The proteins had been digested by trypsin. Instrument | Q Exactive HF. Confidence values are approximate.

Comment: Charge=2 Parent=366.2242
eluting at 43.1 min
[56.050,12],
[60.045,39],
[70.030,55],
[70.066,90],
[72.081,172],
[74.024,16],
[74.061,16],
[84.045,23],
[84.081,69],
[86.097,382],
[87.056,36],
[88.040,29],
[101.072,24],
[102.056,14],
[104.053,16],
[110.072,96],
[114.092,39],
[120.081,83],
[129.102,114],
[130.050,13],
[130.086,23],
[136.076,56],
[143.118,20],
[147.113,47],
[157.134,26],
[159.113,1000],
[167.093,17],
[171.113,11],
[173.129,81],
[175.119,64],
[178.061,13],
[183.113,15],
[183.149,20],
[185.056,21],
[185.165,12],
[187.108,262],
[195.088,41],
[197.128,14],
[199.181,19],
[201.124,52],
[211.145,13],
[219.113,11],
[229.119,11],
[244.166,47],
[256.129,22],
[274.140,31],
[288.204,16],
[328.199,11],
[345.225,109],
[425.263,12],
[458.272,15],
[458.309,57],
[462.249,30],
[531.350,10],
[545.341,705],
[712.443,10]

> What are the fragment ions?
- y1 +R, 175.119
- y2 +I, 288.204
- y3 +G, 345.225
- y4 +L, 458.309
- y5 +S, 545.341
- b2 +SV, 187.108
- b3 +S, 274.140
- y3-NH3, 328.199
- b3-H2O, 256.129
- a1, 60.045
- a2, 159.113
- internal-LG-CO, 143.118
- internal-LG, 171.113
- internal-SL-CO, 173.129
- internal-SL-H2O, 183.113
- internal-SL, 201.124
- imm. V, 72.081
- imm. L/I, 86.097

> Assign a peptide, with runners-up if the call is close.
#1 SVSLGIR	0.99

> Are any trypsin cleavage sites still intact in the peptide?
None.

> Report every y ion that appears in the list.
y1, y2, y3, y4 and y5.

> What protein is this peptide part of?
ATP synthase subunit a (ATP6, Q85SZ9), residues 198 to 204.